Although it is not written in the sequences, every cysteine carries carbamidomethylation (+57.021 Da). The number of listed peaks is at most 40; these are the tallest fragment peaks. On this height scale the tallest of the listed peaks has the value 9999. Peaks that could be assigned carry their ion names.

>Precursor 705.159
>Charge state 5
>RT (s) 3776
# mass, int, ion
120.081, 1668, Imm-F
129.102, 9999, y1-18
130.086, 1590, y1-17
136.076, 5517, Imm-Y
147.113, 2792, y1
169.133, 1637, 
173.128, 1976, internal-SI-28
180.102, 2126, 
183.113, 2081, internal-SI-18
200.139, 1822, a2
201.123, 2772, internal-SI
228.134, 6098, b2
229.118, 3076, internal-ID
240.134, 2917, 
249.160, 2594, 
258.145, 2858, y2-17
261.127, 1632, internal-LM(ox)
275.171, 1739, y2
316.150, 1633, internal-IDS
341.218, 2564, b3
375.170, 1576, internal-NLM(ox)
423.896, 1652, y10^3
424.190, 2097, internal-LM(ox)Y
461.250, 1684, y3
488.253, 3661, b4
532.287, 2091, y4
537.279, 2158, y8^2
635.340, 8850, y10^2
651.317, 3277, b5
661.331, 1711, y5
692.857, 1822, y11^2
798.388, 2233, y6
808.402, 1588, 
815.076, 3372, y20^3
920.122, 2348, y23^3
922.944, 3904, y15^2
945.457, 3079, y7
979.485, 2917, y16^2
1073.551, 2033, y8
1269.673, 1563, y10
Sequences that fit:
1) LNLM(ox)YIDSIDLEKITETEDPVKFHEAWQK | 99%
PTMs: oxidation on M4
Formula: C159H245N37O51S
Theoretical neutral mass: 3520.7436 Da
Intensity explained: 90%
Stretches of unproven order: L1-N2, D7-I9, D10-K13, T15-E18, P20-V21

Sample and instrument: Sample organism: Homo sapiens. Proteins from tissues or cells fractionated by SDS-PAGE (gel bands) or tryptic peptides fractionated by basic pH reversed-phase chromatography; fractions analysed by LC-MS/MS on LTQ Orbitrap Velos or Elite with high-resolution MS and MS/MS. Experimental condition: clinical group: histologically normal; time: fetal; material: heart; extract: basic reversed-phase peptide fractionation; method: basic reversed-phase fractionation, LTQ Orbitrap Elite; fraction: 25. Proteolysis was carried out with trypsin. Ions fragmented via HCD.